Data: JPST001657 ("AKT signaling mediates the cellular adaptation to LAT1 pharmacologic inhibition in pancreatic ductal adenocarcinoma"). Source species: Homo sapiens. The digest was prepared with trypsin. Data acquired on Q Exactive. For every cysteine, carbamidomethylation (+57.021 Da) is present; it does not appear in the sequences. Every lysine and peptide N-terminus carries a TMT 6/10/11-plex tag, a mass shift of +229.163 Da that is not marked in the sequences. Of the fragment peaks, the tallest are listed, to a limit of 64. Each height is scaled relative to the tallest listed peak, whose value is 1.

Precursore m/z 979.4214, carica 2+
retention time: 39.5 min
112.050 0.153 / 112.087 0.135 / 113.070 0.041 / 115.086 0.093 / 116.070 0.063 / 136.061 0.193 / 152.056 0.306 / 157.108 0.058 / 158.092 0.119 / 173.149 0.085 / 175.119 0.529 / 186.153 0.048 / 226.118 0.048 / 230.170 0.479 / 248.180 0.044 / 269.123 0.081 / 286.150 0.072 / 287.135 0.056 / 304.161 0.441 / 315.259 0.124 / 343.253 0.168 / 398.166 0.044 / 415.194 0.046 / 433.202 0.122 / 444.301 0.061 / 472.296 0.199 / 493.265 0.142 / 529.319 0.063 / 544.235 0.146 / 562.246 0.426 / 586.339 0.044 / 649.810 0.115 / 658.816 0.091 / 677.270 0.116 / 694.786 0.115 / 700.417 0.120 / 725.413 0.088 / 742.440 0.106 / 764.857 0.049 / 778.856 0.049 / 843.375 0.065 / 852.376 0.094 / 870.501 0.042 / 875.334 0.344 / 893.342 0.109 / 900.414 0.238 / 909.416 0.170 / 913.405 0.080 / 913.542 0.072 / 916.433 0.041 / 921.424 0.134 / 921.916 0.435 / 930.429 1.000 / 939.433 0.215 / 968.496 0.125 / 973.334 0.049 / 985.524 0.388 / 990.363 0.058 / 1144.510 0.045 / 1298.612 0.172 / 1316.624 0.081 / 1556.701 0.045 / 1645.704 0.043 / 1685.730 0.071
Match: LEGGRQDS(+79.97)EDEEER
Match confidence: high
Alternatives: none
Monoisotopic mass: 1956.8265 Da
Precursor error: +0.9 ppm
Share of listed intensity explained: 66%
Protein: Polycomb group RING finger protein 6 (PCGF6, Q9BYE7)
Order not fixed by the main ion series: S8-E9
Labelled peaks: imm R-NH3 at 112.087; y1-H2O at 157.108; y1-NH3 at 158.092; y1 at 175.119; cleaved tag at 230.170; y2-H2O at 286.150; y2-NH3 at 287.135; y2 at 304.161; a1 at 315.259; b1 at 343.253; y3-H2O at 415.194; y3 at 433.202; a2 at 444.301; b2 at 472.296; b7 2+ at 493.265; b3 at 529.319; y4-H2O at 544.235; y4 at 562.246; b4 at 586.339; b10-H3PO4 2+ at 649.810; y5 at 677.270; y12-H3PO4 2+ at 694.786; b5-NH3 at 725.413; b5 at 742.440; b12-H3PO4 2+ at 778.856; b13-H3PO4 2+ at 843.375; b6 at 870.501; y7-H3PO4 at 875.334; precursor-H3PO4 2+ at 930.429; b7-NH3 at 968.496; b7 at 985.524; y8-H3PO4 at 990.363; b10-H3PO4 at 1298.612; b12-H3PO4 at 1556.701; b13-H3PO4 at 1685.730